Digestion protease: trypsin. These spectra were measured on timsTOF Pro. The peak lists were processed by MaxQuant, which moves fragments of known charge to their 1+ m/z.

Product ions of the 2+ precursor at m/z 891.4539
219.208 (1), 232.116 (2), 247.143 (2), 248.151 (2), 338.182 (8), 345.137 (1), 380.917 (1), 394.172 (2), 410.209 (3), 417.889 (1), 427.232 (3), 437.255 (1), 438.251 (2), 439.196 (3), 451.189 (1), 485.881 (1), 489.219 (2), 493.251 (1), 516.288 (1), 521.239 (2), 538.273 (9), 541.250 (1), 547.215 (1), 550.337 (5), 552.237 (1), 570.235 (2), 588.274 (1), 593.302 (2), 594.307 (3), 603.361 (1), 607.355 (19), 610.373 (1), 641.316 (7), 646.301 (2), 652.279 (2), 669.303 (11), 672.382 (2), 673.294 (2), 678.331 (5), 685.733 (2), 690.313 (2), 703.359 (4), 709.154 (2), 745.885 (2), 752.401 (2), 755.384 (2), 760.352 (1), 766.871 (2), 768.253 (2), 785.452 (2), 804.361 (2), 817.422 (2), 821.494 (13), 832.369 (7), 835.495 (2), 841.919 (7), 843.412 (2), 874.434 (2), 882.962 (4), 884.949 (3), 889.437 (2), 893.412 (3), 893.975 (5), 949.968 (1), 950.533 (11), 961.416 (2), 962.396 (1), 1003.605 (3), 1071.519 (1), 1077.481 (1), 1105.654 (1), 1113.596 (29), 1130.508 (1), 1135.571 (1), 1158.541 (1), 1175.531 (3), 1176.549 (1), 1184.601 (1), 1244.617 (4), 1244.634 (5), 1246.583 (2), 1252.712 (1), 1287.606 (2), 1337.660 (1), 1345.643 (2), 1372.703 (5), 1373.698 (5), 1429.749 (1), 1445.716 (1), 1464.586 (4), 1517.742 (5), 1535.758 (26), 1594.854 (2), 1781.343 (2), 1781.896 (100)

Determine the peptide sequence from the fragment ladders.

Precursor (2+) at m/z 891.4539: neutral mass 1780.893 Da.

y ladder as read from the C-terminus, with water plus a proton (19.018) as the base:
y2 338.182: +319.164 = perhaps R + Y (order unknown)
y3 437.255: +99.073 = V
y4 550.337: +113.082 = L/I
y5 607.355: +57.018 = G
y ion 821.494: +214.139 = perhaps L/I + T (order unknown)
y ion 950.533: +129.039 = E
y ion 1113.596: +163.063 = Y
y ion 1244.634: +131.038 = M
y ion 1372.703: +128.069 = Q
y ion 1535.758: +163.055 = Y
Last y -> MH+ (whole peptide): 246.14 = perhaps F + V (order unknown)

b series read N-terminus first; origin at a proton (1.007):
b2 247.143: +246.136 = perhaps F + V (order unknown)
b3 410.209: +163.066 = Y
b4 538.273: +128.064 = Q
b5 669.303: +131.030 = M
b6 832.369: +163.066 = Y
b7 961.416: +129.047 = E
b ion 1175.531: +214.115 = perhaps D + V, or L/I + T (order unknown)
b ion 1345.643: +170.112 = perhaps A + V, or G + L/I (order unknown)
Beyond the last b ion, up to the whole peptide (MH+, less water): 418.25 = a gap (residues unknown)

Result: [246.136 Da]YQMYE[214.115 Da]GLV[319.164 Da], incomplete where a mass is shown. L stands for leucine or isoleucine, which have the same mass.

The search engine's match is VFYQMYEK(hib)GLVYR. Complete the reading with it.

VF accounts for the 246.136 gap (calc. 246.137).
K(hib) accounts for the 214.115 gap (calc. 214.132).
YR accounts for the 319.164 gap (calc. 319.164).
Peptide mass: 1780.886 Da (calculated).

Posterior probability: 0.90
What each peak is: 1781.896 -> p; 1113.596 -> y8; 1535.758 -> y11; 607.355 -> y5; 821.494 -> y6; 950.533 -> y7; 669.303 -> b5; 538.273 -> b4; 338.182 -> y2; 841.919 -> y12(2+); 832.369 -> b6; 641.316 -> a5; 1373.698 -> y10+i; 1372.703 -> y10; 550.337 -> y4; 678.331 -> y10-NH3(2+); 1244.634 -> y9; 1517.742 -> y11-H2O; 410.209 -> b3; 439.196 -> internal-FYQ; 1175.531 -> b8; 570.235 -> internal-FYQM; 247.143 -> b2; 1345.643 -> b10; 961.416 -> b7; 521.239 -> b4-NH3; 652.279 -> b5-NH3; 588.274 -> b8(2+); 437.255 -> y3